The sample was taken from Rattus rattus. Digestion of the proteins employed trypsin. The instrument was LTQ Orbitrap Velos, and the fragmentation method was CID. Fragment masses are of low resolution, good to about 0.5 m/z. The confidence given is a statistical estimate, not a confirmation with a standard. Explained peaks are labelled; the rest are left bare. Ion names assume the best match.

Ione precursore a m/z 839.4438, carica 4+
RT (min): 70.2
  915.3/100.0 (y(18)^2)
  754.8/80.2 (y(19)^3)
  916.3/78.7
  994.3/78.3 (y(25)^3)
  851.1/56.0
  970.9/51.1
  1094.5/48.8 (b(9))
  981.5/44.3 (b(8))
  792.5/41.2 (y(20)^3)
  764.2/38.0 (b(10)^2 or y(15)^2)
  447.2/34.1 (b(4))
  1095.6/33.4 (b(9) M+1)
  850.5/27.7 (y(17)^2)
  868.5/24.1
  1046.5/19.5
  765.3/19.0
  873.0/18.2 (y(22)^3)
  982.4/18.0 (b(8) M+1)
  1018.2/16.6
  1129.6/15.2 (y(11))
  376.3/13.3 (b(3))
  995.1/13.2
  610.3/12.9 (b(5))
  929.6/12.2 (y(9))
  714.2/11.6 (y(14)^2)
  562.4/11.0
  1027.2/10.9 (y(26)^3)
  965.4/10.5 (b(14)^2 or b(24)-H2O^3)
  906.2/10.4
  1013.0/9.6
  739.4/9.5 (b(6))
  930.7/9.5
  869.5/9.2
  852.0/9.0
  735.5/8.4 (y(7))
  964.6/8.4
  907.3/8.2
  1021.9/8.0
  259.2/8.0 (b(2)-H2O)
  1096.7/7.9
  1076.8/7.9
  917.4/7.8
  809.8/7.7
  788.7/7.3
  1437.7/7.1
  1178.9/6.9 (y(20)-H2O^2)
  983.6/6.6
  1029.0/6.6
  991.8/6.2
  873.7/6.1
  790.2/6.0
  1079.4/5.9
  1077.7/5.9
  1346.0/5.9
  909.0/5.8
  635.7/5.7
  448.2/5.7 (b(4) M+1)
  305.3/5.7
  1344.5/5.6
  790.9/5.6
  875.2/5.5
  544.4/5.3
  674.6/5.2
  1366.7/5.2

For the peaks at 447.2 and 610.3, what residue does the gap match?
The residue matching the gap of 163.1 is tyrosine (Y), residue mass 163.1.

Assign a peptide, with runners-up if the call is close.
  [Acetyl]-SFVAYEELIK[iTRAQ8plex]EGDTAILSLGHGSM[Oxidation]VAVR, 99%

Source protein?
tRNA (adenine(58)-N(1))-methyltransferase catalytic subunit TRMT61A (Trmt61a, Q6AY46, Rattus norvegicus), residues 2 to 29.

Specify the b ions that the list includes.
b3, b4, b5, b6, b8 and b9.